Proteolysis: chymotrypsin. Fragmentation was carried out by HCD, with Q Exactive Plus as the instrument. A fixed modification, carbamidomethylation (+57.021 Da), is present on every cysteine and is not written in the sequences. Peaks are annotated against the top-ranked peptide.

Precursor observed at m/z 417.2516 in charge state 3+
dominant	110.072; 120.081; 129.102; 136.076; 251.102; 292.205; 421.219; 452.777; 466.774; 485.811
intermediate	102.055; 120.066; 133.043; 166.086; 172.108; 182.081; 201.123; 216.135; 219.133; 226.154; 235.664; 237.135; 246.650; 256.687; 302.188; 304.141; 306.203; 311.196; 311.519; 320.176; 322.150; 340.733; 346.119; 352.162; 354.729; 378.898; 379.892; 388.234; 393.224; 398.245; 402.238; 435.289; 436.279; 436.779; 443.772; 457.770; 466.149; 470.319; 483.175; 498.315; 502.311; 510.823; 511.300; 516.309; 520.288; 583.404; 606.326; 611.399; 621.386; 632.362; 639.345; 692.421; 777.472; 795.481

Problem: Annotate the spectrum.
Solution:
  120.066 y1 +T
  219.133 y2 +V
  639.345 y6
  320.176 y6²⁺
  498.315 b5
  611.399 b6 +L
  306.203 b6²⁺
  354.729 b7²⁺ +P
  795.481 b8 +S
  398.245 b8²⁺
  466.774 b9²⁺ +H
  516.309 b10²⁺ +V
  102.055 y1-H2O
  201.123 y2-H2O
  777.472 b8-H2O
  457.770 b9-H2O²⁺
  470.319 a5
  583.404 a6
  304.141 internal PSH-H2O
  322.150 internal PSH
  421.219 internal PSHV
  520.288 internal PSHVV
  110.072 Imm-H

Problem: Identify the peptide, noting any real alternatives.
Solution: AKRAALPSHVVT
ID confidence: very high

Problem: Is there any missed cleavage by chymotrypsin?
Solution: No missed cleavages.